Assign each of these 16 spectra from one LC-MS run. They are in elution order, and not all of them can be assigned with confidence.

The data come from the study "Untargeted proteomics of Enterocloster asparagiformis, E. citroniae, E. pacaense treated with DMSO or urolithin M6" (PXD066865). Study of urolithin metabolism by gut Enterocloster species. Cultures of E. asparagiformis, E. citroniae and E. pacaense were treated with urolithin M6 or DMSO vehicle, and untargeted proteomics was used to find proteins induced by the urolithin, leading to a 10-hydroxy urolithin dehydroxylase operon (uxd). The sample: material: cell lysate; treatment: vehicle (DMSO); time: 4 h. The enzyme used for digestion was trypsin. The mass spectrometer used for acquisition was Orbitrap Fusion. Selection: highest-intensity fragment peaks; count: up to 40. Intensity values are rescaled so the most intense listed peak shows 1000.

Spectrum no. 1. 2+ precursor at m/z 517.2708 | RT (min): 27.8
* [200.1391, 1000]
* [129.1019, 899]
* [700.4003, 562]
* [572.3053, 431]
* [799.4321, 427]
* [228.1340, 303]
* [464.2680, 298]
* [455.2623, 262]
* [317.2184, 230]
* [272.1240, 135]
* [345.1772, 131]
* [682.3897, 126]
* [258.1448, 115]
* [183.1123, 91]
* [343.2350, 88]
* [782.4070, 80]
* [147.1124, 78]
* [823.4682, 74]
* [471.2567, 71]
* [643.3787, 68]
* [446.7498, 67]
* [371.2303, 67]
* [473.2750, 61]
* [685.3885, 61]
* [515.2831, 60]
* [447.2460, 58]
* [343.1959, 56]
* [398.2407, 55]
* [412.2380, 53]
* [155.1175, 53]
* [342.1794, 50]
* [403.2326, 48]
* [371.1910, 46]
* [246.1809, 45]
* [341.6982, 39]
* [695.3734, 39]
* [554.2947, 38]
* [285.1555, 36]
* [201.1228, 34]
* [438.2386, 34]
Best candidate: unidentified

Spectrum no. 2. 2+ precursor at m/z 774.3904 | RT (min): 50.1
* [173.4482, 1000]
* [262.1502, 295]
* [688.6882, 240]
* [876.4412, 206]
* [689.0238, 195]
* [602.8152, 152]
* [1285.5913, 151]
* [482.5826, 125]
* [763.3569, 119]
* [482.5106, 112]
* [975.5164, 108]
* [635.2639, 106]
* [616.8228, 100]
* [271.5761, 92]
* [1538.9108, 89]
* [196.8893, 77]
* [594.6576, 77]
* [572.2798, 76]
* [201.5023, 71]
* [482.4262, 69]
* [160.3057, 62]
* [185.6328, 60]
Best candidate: VGADTQVIKEEDSR via the M+1 peak
Reliability: 90%
Intensity explained: 28%
Taxon: [Clostridium] asparagiforme
Annotation: {"y2": 262.1502, "y5": 635.2639, "y6": 763.3569, "y7": 876.4412, "y8": 975.5164, "y10^2": 602.8152}

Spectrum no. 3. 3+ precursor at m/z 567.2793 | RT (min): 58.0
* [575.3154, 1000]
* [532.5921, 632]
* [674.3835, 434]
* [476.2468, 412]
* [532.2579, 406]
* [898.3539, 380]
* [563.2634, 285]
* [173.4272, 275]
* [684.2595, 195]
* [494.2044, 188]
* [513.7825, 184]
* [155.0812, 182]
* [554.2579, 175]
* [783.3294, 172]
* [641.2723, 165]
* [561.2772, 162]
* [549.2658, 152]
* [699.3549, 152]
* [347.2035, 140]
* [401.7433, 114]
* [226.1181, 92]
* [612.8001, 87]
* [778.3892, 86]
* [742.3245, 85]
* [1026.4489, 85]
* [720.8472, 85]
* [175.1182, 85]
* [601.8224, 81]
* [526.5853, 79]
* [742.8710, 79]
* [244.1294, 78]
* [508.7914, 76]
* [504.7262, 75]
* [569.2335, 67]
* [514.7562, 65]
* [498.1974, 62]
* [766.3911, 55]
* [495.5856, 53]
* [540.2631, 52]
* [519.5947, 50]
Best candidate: unknown

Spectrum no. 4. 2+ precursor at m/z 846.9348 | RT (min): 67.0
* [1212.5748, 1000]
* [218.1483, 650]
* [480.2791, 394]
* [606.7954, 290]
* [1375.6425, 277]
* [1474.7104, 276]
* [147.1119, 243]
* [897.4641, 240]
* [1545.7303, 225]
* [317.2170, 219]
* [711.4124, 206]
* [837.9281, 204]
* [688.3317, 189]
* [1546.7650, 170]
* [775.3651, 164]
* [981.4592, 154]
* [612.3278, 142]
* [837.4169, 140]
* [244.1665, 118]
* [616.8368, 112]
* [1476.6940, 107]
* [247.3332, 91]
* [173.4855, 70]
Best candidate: IRENVVGEEADYVAK via the M+1 peak
Reliability: 90%
Intensity explained: 83%
Taxon: [Clostridium] asparagiforme
Annotation: {"y1": 147.1119, "y2": 218.1483, "y3": 317.2170, "y4": 480.2791, "y9": 981.4592, "b6": 711.4124, "b8": 897.4641, "b11": 1212.5748, "b11^2": 606.7954, "b12": 1375.6425, "b12^2": 688.3317, "b13": 1474.7104, "b14": 1545.7303, "precursor-18^2": 837.4169, "precursor-17^2": 837.9281}

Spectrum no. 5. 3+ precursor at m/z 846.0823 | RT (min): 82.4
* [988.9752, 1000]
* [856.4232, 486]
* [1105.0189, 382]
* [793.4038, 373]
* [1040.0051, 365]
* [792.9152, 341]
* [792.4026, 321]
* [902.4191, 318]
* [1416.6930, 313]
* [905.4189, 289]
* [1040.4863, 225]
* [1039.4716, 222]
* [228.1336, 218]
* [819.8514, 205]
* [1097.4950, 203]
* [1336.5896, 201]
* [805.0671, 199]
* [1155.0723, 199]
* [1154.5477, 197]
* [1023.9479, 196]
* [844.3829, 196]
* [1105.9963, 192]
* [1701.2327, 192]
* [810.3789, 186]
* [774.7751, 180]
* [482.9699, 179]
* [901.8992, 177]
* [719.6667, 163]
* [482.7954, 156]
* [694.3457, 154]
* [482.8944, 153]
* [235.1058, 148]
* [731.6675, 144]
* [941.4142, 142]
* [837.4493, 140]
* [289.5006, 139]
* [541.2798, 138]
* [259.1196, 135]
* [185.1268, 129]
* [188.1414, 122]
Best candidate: AGVVMTPAGATYPYGKDPQDNNIR via the M+1 peak
Reliability: 60%
Annotation: {"y7": 856.4232, "y12": 1416.6930, "y18^2": 988.9752, "y20^2": 1105.0189, "y21^2": 1154.5477, "b3": 228.1336, "b6-18": 541.2798}

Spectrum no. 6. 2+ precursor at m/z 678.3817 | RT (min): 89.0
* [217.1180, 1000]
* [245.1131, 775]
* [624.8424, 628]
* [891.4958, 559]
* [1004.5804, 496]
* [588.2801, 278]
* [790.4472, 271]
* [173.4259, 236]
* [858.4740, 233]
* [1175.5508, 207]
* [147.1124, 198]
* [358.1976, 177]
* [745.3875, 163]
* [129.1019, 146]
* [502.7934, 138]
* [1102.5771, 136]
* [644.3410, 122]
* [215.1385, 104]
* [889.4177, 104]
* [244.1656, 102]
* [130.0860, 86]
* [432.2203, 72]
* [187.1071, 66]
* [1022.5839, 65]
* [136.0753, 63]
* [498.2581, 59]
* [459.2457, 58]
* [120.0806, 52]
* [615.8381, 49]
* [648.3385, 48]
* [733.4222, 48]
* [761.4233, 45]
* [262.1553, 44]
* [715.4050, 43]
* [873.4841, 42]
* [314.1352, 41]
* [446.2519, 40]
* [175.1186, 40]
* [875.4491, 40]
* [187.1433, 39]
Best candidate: K[Carboxymethyl]FTAQVYVLTK
Reliability: 40%
Annotation: {"y1": 147.1124, "y9": 1022.5839, "b8^2": 498.2581, "y1-18": 129.1019, "y1-17": 130.0860, "y9-18": 1004.5804, "y9-18^2": 502.7934, "b6-18^2": 358.1976, "imm(F)": 120.0806, "imm(Y)": 136.0753}

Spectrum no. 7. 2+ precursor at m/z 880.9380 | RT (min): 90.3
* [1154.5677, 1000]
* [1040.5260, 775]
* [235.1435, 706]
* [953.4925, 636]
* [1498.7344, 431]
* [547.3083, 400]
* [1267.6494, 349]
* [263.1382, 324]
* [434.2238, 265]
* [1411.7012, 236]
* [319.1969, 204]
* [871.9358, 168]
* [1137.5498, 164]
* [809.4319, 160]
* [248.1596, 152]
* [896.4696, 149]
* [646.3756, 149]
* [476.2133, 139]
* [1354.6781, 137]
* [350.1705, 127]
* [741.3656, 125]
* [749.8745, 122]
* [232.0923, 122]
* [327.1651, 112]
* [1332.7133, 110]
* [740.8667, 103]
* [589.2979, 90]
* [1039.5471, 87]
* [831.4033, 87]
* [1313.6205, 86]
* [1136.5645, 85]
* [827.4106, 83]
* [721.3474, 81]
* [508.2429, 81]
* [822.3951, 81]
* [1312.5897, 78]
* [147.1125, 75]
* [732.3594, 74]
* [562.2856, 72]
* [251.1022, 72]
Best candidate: VYSGSLNSGSYVLN[Deamidated]ATK
Reliability: 99%
Intensity explained: 91%
Annotation: {"y1": 147.1125, "y2": 248.1596, "y3": 319.1969, "y4": 434.2238, "y5": 547.3083, "y6": 646.3756, "y7": 809.4319, "y8": 896.4696, "y9": 953.4925, "y10": 1040.5260, "y11": 1154.5677, "y12": 1267.6494, "y13": 1354.6781, "y14": 1411.7012, "y15": 1498.7344, "y15^2": 749.8745, "y16^2": 831.4033, "b2": 263.1382, "b3": 350.1705, "b7": 721.3474, "y11-18": 1136.5645, "y11-17": 1137.5498, "y15-18^2": 740.8667, "y16-18^2": 822.3951, "b5-18": 476.2133, "b6-18": 589.2979, "a2": 235.1435, "precursor-18^2": 871.9358, "internal SGS": 232.0923, "internal YS": 251.1022, "y15-18^2 isotope": 741.3656}

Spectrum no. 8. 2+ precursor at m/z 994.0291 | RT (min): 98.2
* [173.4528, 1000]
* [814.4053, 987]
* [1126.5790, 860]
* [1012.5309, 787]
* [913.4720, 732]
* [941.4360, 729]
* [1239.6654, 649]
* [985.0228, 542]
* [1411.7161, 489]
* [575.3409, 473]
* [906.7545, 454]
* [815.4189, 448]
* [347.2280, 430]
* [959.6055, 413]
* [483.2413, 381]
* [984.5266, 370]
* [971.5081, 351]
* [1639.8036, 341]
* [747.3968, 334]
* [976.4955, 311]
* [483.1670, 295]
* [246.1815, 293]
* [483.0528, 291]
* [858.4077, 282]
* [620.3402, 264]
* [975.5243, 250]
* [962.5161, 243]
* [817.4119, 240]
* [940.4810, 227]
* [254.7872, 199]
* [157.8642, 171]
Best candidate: RVNTVEDVVNIGDEVTVK via the M+1 peak
Reliability: 90%
Intensity explained: 55%
Taxon: [Clostridium] asparagiforme
Annotation: {"y2": 246.1815, "y3": 347.2280, "y5": 575.3409, "y7": 747.3968, "b7": 814.4053, "b8": 913.4720, "b9": 1012.5309, "b10": 1126.5790, "b11": 1239.6654, "b11^2": 620.3402, "b13": 1411.7161, "b15": 1639.8036, "precursor-18^2": 984.5266, "precursor-17^2": 985.0228}

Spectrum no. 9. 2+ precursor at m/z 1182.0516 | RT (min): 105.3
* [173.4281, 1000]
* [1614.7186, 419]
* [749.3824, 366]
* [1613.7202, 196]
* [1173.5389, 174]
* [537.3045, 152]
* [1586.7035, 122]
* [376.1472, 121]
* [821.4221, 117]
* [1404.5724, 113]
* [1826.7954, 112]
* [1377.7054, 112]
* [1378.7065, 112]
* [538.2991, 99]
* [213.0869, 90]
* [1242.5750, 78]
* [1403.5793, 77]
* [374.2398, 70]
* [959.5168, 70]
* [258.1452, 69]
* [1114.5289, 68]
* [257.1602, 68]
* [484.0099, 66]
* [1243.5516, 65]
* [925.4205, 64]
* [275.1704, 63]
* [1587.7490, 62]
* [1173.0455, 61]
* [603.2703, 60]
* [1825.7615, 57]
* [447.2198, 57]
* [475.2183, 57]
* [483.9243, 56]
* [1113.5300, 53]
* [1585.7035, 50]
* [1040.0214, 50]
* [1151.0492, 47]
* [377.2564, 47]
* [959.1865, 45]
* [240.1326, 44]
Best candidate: RFTTLSDYEEC[+58.0055]PIPDYVQK via the M+1 peak
Reliability: 90%
Taxon: [Clostridium] asparagiforme
Annotation: {"y2": 275.1704, "y3": 374.2398, "y4": 537.3045, "y6": 749.3824, "y8": 959.5168, "b7": 821.4221, "b9": 1113.5300, "b10": 1242.5750, "b11": 1403.5793, "b13": 1613.7202, "b15": 1825.7615, "y2-18": 257.1602, "y2-17": 258.1452, "precursor-17^2": 1173.0455, "internal PDYV": 475.2183, "b9 isotope": 1114.5289, "precursor-17^2 isotope": 1173.5389, "b11 isotope": 1404.5724, "b13 isotope": 1614.7186}

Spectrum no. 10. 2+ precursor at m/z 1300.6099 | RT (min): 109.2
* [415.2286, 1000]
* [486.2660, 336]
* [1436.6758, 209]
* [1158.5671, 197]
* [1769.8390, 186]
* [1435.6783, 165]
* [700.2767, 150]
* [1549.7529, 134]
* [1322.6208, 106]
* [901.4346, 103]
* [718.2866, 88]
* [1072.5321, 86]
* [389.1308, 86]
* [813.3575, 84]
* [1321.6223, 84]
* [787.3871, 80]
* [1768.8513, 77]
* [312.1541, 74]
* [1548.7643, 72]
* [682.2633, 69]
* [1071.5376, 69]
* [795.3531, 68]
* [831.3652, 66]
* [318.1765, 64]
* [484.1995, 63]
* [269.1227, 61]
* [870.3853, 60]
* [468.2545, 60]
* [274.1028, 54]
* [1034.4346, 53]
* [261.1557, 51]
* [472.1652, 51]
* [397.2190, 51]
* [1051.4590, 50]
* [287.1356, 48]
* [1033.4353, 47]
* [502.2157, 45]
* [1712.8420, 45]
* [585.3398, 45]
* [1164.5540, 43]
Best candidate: EVTGDDTIGYINYSGLNSDVAPGNK via the M+1 peak
Reliability: 95%
Intensity explained: 85%
Taxon: Enterocloster citroniae
Annotation: {"y2": 261.1557, "y3": 318.1765, "y4": 415.2286, "y5": 486.2660, "y6": 585.3398, "y8": 787.3871, "y9": 901.4346, "y11": 1071.5376, "y12": 1158.5671, "y13": 1321.6223, "y14": 1435.6783, "y15": 1548.7643, "y17": 1768.8513, "b5": 502.2157, "b7": 718.2866, "b8": 831.3652, "b10": 1051.4590, "b11": 1164.5540, "y4-18": 397.2190, "b3-18": 312.1541, "b5-18": 484.1995, "b7-18": 700.2767, "b8-18": 813.3575, "b9-18": 870.3853, "b10-18": 1033.4353, "internal PGN": 269.1227, "internal TGD": 274.1028, "internal TGDD": 389.1308, "b10-18 isotope": 1034.4346, "y11 isotope": 1072.5321, "y13 isotope": 1322.6208, "y14 isotope": 1436.6758}

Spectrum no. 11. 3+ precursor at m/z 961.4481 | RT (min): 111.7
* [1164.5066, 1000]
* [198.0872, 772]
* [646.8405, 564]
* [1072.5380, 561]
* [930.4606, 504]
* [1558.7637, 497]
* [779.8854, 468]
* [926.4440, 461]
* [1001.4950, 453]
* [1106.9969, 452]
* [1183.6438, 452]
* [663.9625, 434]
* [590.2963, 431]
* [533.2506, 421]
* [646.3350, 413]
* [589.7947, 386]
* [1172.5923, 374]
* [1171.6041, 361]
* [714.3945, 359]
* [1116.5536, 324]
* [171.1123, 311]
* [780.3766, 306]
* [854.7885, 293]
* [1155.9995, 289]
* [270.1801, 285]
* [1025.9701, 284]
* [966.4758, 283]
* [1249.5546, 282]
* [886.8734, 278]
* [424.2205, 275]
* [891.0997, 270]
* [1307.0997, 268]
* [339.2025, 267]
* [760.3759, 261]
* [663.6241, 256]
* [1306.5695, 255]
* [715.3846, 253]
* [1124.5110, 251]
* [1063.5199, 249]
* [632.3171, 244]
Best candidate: GIVNGIDYDDFNPETDGSIVQHYNAK via the M+1 peak
Reliability: 90%
Intensity explained: 30%
Taxon: [Clostridium] asparagiforme
Annotation: {"y5": 632.3171, "y6": 760.3759, "y14": 1558.7637, "y14^2": 779.8854, "y19^2": 1106.9969, "y20^2": 1164.5066, "y22^2": 1249.5546, "y23^2": 1306.5695, "b2": 171.1123, "b3": 270.1801, "y20-17^2": 1155.9995, "b5-17": 424.2205}

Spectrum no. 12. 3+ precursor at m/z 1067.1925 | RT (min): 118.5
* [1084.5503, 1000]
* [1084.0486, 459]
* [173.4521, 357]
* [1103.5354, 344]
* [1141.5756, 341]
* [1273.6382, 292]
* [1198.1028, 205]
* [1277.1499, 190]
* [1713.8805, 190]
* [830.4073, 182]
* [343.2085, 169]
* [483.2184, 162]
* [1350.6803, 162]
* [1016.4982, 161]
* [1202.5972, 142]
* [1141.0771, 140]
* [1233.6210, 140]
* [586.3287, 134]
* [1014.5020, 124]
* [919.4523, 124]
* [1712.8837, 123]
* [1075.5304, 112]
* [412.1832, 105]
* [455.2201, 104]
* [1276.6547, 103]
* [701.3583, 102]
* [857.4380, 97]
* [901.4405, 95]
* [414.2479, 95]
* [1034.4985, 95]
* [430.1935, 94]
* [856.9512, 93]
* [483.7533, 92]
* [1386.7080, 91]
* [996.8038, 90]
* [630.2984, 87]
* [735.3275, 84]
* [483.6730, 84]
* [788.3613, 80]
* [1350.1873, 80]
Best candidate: AAEGTAFSALNPDLEGPTALAVSK[Carboxymethyl]EDATAPAR
Reliability: 75%
Annotation: {"y3": 343.2085, "y4": 414.2479, "y6": 586.3287, "y7": 701.3583, "y8": 830.4073, "y9": 1016.4982, "y10": 1103.5354, "y11": 1202.5972, "y12": 1273.6382, "y13": 1386.7080, "y17": 1712.8837, "y17^2": 856.9512, "y21^2": 1084.0486, "y22^2": 1141.0771, "y25^2": 1276.6547, "y26^2": 1350.1873, "b5": 430.1935, "b8": 735.3275, "b10": 919.4523, "y21-17^2": 1075.5304, "b5-18": 412.1832, "b6-18": 483.2184, "b7-18": 630.2984, "b9-18": 788.3613, "b10-18": 901.4405, "y21^2 isotope": 1084.5503, "y22^2 isotope": 1141.5756, "y25^2 isotope": 1277.1499, "y26^2 isotope": 1350.6803, "y17 isotope": 1713.8805}

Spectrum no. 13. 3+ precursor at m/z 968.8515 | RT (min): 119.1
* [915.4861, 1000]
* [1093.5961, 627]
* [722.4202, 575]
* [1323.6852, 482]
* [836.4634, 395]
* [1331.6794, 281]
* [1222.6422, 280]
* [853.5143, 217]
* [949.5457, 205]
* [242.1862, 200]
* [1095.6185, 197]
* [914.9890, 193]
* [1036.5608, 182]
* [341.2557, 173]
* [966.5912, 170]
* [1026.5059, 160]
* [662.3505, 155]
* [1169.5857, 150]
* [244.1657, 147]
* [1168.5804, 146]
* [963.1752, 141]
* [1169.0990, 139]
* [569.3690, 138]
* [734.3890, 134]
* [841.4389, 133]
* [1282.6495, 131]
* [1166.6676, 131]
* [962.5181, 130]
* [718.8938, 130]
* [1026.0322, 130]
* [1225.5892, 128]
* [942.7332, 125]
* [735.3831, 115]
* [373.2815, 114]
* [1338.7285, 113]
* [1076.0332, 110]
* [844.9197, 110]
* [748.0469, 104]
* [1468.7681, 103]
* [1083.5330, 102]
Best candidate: IKVLDGQVLEAGDELTEGSINPHDILK via the M+1 peak
Reliability: 99%
Intensity explained: 62%
Annotation: {"y3": 373.2815, "y6": 722.4202, "y7": 836.4634, "y8": 949.5457, "y9": 1036.5608, "y10": 1093.5961, "y11": 1222.6422, "y12": 1323.6852, "y12^2": 662.3505, "y13^2": 718.8938, "y19^2": 1026.0322, "y23^2": 1225.5892, "y25^2": 1331.6794, "b2": 242.1862, "b3": 341.2557, "b5": 569.3690, "b8": 853.5143, "b9": 966.5912, "b11": 1166.6676, "b13": 1338.7285, "b14^2": 734.3890, "b16^2": 841.4389, "precursor-18^3": 962.5181}

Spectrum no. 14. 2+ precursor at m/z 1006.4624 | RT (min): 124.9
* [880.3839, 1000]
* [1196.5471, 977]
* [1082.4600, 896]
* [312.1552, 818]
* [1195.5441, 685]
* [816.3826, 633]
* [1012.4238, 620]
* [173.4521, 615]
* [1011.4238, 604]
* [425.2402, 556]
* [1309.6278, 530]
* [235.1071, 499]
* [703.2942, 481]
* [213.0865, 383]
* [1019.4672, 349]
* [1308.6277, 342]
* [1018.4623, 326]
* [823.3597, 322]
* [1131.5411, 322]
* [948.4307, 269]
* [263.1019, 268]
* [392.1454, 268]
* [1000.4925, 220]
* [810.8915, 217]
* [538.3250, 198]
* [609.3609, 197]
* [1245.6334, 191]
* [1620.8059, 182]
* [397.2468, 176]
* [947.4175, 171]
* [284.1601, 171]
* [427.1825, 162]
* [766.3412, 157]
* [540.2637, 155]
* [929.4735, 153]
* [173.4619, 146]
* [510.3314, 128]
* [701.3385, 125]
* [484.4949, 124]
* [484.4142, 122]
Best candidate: DFEPDVIIAMGGGSAM[Oxidation]DAAK via the M+1 peak
Reliability: 99%
Intensity explained: 79%
Annotation: {"y8": 766.3412, "y9": 823.3597, "y10": 880.3839, "y11": 1011.4238, "y12": 1082.4600, "y13": 1195.5441, "y14": 1308.6277, "b2": 263.1019, "b3": 392.1454, "b6": 703.2942, "b7": 816.3826, "b9": 1000.4925, "b10": 1131.5411, "y12-64": 1018.4623, "a2": 235.1071, "internal PD": 213.0865, "internal PDV": 312.1552, "internal PDVI": 425.2402, "internal PDVII": 538.3250, "internal PDVIIA": 609.3609, "y11 isotope": 1012.4238, "y12-64 isotope": 1019.4672, "y13 isotope": 1196.5471, "y14 isotope": 1309.6278}

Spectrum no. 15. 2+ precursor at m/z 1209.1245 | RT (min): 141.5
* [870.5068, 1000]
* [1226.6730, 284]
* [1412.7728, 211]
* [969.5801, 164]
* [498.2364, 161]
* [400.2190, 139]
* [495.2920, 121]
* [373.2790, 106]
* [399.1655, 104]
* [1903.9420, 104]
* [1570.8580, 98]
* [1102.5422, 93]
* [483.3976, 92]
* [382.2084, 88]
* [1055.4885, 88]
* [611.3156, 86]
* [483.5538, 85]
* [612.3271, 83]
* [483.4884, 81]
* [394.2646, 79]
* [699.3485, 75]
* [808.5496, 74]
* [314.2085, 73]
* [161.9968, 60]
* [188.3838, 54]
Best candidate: AINTIDAM[Oxidation]SASVEQVPWDVLLK via the M+1 peak
Reliability: 90%
Intensity explained: 74%
Taxon: [Clostridium] asparagiforme
Annotation: {"y3": 373.2790, "y7": 870.5068, "y8": 969.5801, "y10": 1226.6730, "y12": 1412.7728, "y14": 1570.8580, "y17": 1903.9420, "b4": 400.2190, "b4-18": 382.2084, "b5-18": 495.2920, "internal PWD": 399.1655, "internal VPWD": 498.2364, "internal PWDVL": 611.3156}

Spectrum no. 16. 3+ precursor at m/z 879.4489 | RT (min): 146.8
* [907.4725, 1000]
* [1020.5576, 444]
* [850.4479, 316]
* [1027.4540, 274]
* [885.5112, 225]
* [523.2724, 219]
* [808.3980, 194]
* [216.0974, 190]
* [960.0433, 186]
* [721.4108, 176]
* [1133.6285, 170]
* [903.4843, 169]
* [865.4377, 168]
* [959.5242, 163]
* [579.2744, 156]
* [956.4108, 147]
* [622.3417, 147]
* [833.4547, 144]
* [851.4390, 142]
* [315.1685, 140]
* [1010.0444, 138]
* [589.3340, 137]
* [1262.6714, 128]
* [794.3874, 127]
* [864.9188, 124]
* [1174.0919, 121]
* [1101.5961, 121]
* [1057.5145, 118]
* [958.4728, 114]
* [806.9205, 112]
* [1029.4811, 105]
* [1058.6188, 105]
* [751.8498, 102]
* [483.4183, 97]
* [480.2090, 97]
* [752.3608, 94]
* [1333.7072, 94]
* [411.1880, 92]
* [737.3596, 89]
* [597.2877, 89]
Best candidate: AAFEEAEHAAKFAELLGEVVTSSTK via the M+1 peak
Reliability: 90%
Intensity explained: 51%
Annotation: {"y5": 523.2724, "y6": 622.3417, "y7": 721.4108, "y8": 850.4479, "y9": 907.4725, "y10": 1020.5576, "y11": 1133.6285, "y12": 1262.6714, "y13": 1333.7072, "b9": 956.4108, "b10": 1027.4540, "b14^2": 751.8498, "b15^2": 808.3980, "b16^2": 864.9188}